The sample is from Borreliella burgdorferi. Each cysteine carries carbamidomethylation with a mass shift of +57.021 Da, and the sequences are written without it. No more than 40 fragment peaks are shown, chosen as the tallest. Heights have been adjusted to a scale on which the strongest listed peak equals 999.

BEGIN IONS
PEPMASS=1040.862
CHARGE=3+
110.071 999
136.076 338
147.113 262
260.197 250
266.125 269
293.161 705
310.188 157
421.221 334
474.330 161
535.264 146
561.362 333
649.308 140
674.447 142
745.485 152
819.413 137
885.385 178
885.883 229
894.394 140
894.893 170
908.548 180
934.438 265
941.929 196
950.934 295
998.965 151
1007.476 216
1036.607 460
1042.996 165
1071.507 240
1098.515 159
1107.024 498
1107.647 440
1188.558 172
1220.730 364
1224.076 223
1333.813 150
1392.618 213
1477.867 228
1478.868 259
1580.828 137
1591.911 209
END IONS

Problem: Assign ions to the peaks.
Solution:
y1: 147.113
y2: 260.197
y4: 474.330
y5: 561.362
y6: 674.447
y7: 745.485
y8: 908.548
y10: 1036.607
y11: 1107.647
y12: 1220.730
y13: 1333.813
y15: 1477.867
y16: 1591.911
b2: 293.161
b3: 421.221
b4: 535.264
b5: 649.308
b7: 819.413
b8: 934.438
b12: 1392.618
b16^2: 894.394
b17^2: 950.934
b18^2: 1007.476
b19^2: 1042.996
b20^2: 1071.507
b21^2: 1107.024
b22^2: 1188.558
b23^2: 1224.076
b16-H2O^2: 885.385
b16-NH3^2: 885.883
b17-H2O^2: 941.929
b18-NH3^2: 998.965
b21-NH3^2: 1098.515
internal HQ: 266.125
immonium H: 110.071
immonium Y: 136.076
b16^2 13C: 894.893
y15 13C: 1478.868

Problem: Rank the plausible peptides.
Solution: [+42.0106]-IHQNNGLDTENNHNGSLLAGAYAISTLIK, 0.99

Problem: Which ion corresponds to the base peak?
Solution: m/z 110.071: immonium H, the immonium ion of histidine.

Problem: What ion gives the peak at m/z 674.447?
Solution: The identity of the m/z 674.447 peak is y6: the last 6 residues (ISTLIK), charge 1+.

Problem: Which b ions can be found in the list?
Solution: b2, b3, b4, b5, b7, b8, b12, b16, b17, b18, b19, b20, b21, b22 and b23.

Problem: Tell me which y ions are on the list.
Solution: y1, y2, y4, y5, y6, y7, y8, y10, y11, y12, y13, y15 and y16.